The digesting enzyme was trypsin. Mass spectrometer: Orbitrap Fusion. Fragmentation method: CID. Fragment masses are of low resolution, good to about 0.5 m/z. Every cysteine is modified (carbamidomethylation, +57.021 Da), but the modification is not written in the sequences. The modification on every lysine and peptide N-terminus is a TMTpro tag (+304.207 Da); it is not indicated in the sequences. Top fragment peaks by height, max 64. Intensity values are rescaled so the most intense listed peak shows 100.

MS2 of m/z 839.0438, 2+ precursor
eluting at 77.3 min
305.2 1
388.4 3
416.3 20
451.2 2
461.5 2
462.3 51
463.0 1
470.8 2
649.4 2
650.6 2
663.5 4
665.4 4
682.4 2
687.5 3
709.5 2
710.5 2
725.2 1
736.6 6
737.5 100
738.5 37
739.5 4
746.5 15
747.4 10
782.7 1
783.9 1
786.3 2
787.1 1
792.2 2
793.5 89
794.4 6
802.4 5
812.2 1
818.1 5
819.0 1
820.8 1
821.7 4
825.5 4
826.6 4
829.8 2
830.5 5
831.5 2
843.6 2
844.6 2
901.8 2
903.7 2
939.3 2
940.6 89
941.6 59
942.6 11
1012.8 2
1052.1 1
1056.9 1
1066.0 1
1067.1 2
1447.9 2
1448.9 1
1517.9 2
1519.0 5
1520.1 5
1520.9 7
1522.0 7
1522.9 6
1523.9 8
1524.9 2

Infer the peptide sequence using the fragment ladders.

The neutral mass is 1676.073 Da for the 2+ precursor at m/z 839.0438.

y series, C-terminal residue first, counted from water plus a proton (19.018):
y1 451.2: +432.2 = K(+304.21)
y3 649.4: +198.2 = a gap, perhaps P + T, or V + V
y4 746.5: +97.1 = P
y6 940.6: +194.1 = a gap, perhaps G + H, or P + P
Final y -> MH+: 736.5 = K(+304.21) with the terminal +304.21

That gives K<gap 194.1>P<gap 198.2>K; these steps do not settle the rest.

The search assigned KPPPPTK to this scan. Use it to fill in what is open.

The gap of 194.1 is PP, calculated 194.106.
The gap of 198.2 is PT, calculated 198.100.
Its calculated mass is 1676.081 Da, and the precursor gives 1676.073.

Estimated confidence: fairly confident
Marked peaks: 451.2 y1, 649.4 y3, 746.5 y4, 940.6 y6, 470.8 y6++, 737.5 b1, 825.5 y5-H2O, 709.5 a1, 738.5 b1 isotope, 941.6 y6 isotope